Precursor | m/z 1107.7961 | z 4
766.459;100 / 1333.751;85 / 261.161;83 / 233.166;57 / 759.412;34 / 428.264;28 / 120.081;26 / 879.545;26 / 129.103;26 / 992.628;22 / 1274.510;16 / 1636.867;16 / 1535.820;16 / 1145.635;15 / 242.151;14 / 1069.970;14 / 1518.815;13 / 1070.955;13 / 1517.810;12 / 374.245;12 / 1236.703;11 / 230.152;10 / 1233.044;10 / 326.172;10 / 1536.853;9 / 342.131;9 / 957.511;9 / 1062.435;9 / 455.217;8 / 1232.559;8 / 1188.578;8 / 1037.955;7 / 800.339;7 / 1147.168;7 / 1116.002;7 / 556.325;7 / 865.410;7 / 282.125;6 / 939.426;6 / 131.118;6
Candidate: LFIQTM(+15.99)DPDHEDRFDFDPLDVTKTW(+15.99)PEDILPLQPVGR (0.40); else other (0.60)
Observed mass: 4427.155 Da
Fragment annotation:
ion	m/z
F immonium	120.081
int. TK	230.152
a2	233.166
int. IQ	242.151
b2	261.161
int. DPL	326.172
int. PED	342.131
b3	374.245
y4	428.264
int. PEDI	455.217
y5	556.325
y13-18^2	759.412
y7	766.459
b7	865.410
y8	879.545
y9	992.628
b17^2	1069.970
y20^2	1145.635
y30^3	1188.578
b20^2	1232.559
y11	1236.703
y12	1333.751
y13-18	1517.810
y13-17	1518.815
y13	1535.820
y14	1636.867

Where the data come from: Protease for the digest: trypsin. Fragmented by HCD.